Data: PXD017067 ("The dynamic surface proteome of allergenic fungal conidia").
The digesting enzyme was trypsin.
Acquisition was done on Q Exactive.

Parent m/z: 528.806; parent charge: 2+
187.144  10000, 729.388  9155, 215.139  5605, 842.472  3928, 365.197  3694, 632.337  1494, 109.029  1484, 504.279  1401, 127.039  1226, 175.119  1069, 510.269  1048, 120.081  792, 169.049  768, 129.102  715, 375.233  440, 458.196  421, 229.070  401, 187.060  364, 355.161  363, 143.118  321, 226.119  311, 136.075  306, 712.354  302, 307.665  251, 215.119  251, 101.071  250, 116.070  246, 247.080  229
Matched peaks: a2 = 187.144, y6 = 729.388, b2 = 215.139, y7 = 842.472, y6++ = 365.197, y5 = 632.337, y4 = 504.279, y1 = 175.119, y3 = 375.233, PQE internal = 355.161, PQ internal = 226.119, y6-NH3 = 712.354, y5-H2O++ = 307.665, immonium Q = 101.071
Putative peptide: TILPQESIR
ID confidence: confident, 99%
Other possibilities: nothing close
Formula: C46H81N13O15
Calculated mass: 1055.5975 Da
Share of listed intensity explained: 82%
Backbone bonds with an ion: 6 of 8
Measured neutral mass: 1055.597 Da
Peptide ends: one end was not made by the enzyme
Order not shown by the fragments: T1-I2, S7-I8